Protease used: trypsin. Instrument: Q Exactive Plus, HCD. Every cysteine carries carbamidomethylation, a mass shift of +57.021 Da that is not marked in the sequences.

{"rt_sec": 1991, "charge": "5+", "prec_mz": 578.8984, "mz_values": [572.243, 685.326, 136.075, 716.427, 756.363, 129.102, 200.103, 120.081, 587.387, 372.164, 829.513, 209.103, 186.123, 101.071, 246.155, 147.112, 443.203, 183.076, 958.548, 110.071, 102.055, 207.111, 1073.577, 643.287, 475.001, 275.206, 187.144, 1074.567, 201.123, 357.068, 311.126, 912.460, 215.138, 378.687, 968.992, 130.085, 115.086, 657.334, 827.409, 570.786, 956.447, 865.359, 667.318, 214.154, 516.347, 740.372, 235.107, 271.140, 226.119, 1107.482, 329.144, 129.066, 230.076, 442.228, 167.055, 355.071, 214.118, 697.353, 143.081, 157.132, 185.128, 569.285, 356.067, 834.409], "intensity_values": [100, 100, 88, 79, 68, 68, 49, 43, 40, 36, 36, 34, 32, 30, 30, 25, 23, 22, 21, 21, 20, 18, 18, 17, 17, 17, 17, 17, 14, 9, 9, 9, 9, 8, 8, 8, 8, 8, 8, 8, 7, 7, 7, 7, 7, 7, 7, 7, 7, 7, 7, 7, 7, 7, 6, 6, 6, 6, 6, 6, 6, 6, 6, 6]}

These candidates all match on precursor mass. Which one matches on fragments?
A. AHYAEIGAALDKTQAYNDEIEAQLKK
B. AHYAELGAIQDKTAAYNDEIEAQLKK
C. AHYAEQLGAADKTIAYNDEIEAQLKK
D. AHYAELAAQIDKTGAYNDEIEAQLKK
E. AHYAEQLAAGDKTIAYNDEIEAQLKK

Chosen: D (AHYAELAAQIDKTGAYNDEIEAQLKK).

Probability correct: 0.99
Peak annotations:
ion	m/z
y1 +K	147.112
y2 +K	275.206
y4 +QL	516.347
y5 +A	587.387
y6 +E	716.427
y7 +I	829.513
y8 +E	958.548
y9 +D	1073.577
b2 +AH	209.103
b3 +Y	372.164
b4 +A	443.203
b5 +E	572.243
b6 +L	685.326
b7 +A	756.363
b7^2	378.687
b8 +A	827.409
y1-18	129.102
y1-17	130.085
b6-18	667.318
a6	657.334
int AA-28	115.086
int GA	129.066
int AA	143.081
int LA-28	157.132
int LA	185.128
int AQ	200.103
int YA-28	207.111
int ND	230.076
int YA	235.107
int AAQ	271.140
int EAQ	329.144
int IEAQ	442.228
immonium Q	101.071
immonium E	102.055
immonium H	110.071
immonium Y	136.075